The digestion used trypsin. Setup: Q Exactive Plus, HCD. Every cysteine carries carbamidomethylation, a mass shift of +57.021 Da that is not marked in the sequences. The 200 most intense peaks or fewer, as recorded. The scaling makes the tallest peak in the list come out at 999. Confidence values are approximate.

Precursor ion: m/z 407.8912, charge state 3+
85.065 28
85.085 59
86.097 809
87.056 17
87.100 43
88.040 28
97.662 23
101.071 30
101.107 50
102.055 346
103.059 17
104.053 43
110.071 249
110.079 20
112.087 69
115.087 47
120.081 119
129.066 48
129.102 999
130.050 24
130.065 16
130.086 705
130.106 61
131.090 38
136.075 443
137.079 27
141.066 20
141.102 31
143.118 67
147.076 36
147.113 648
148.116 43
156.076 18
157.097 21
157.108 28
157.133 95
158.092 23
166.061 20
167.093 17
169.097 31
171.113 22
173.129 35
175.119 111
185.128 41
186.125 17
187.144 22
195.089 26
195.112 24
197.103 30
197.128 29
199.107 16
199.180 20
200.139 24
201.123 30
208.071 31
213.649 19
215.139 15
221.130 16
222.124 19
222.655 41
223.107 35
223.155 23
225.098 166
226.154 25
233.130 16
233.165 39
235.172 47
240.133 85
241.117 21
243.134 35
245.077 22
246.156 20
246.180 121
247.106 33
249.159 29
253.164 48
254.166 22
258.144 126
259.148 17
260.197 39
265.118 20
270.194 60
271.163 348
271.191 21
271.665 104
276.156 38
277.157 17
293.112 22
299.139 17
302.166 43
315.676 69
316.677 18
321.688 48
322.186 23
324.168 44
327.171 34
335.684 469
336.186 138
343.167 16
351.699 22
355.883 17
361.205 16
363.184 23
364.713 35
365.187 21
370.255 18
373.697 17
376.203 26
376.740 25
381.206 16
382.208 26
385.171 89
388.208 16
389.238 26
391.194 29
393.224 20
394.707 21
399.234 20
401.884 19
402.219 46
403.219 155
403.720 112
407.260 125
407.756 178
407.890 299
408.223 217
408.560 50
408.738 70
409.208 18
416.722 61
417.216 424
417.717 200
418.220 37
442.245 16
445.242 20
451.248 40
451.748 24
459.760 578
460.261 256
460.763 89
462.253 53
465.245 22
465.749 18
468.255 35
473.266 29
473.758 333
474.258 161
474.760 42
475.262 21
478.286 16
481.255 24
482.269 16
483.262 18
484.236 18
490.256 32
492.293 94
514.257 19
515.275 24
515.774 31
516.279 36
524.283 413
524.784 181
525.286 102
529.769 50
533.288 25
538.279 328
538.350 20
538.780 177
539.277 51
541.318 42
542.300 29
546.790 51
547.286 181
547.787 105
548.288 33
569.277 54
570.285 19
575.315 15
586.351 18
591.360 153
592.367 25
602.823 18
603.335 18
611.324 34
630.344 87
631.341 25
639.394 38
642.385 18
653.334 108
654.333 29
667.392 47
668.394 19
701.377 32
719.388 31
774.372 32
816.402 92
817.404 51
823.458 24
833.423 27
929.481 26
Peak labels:
  86.097 imm L/I
  87.100 imm L/I isotope
  88.040 imm D
  101.107 imm K
  102.055 imm E
  103.059 imm E isotope
  112.087 imm R-NH3
  129.102 y1-H2O
  130.086 y1-NH3
  131.090 y1-NH3 isotope
  136.075 imm Y
  137.079 imm Y isotope
  147.113 y1
  148.116 y1 isotope
  213.649 b3(2+)
  215.139 int(LE-CO)
  243.134 int(LE)
  245.077 int(DE)
  253.164 b2-NH3
  258.144 y2-H2O
  259.148 y2-H2O isotope
  265.118 int(EY-CO)
  270.194 b2
  271.163 b4(2+)
  271.665 b4(2+) isotope
  276.156 y2
  293.112 int(EY)
  327.171 b5-NH3(2+)
  335.684 b5(2+)
  336.186 b5(2+) isotope
  389.238 y3
  401.884 parent-H2O(3+)
  402.219 parent-NH3(3+)
  407.890 parent(3+)
  408.223 parent(3+) isotope
  408.560 parent(3+) 2nd isotope
  417.216 b6(2+)
  417.717 b6(2+) isotope
  418.220 b6(2+) 2nd isotope
  465.245 b7-NH3(2+)
  465.749 b7-NH3(2+) isotope
  473.758 b7(2+)
  474.258 b7(2+) isotope
  474.760 b7(2+) 2nd isotope
  475.262 b7(2+) 3rd isotope
  514.257 int(IRDE)
  529.769 b8-NH3(2+)
  538.279 b8(2+)
  538.780 b8(2+) isotope
  539.277 b8(2+) 2nd isotope
  541.318 b4
  653.334 b5-NH3
  654.333 b5-NH3 isotope
  816.402 b6-NH3
  817.404 b6-NH3 isotope
  833.423 b6
  929.481 b7-NH3
Proposed peptide: RIRDEYLEK (secure, 99%)
Modifications: none
Mass error: +0.4 ppm
Share of listed intensity explained: 55%
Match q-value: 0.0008
Measured neutral mass: 1220.652 Da
Residues the ladder does not order: R1-I2